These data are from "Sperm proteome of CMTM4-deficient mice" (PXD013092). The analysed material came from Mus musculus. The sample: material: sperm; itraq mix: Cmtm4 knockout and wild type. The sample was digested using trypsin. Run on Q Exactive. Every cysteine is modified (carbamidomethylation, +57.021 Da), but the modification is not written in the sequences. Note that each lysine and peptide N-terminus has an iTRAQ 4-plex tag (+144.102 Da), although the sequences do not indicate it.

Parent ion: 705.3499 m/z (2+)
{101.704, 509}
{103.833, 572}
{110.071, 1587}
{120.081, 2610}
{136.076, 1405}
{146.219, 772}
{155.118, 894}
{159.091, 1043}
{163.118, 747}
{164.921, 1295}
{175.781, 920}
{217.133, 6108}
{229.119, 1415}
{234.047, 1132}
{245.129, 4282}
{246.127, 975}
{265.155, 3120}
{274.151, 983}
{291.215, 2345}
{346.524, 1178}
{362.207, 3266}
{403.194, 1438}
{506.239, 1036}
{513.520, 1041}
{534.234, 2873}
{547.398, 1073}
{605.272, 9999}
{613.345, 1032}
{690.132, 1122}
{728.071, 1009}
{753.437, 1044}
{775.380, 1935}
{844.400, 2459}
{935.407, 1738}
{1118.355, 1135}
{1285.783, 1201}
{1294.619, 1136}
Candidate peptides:
- EEMAVACLPFV (99%)
Modified residues: only the fixed ones
Intensity explained: 58%
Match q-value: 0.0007
Source protein: Insulin-like peptide INSL6 (Insl6, Q9QY05)
Measured neutral mass: 1408.685 Da
Peptide ends: one end was not made by the enzyme
Stretches of unproven order: V5-A6, F10-V11
What each peak is:
265.155,y2
362.207,y3
274.151,b1
403.194,b2
534.234,b3
605.272,b4
775.380,b6
935.407,b7
506.239,a3
217.133,int(PF-CO)
245.129,int(PF)
120.081,Imm-F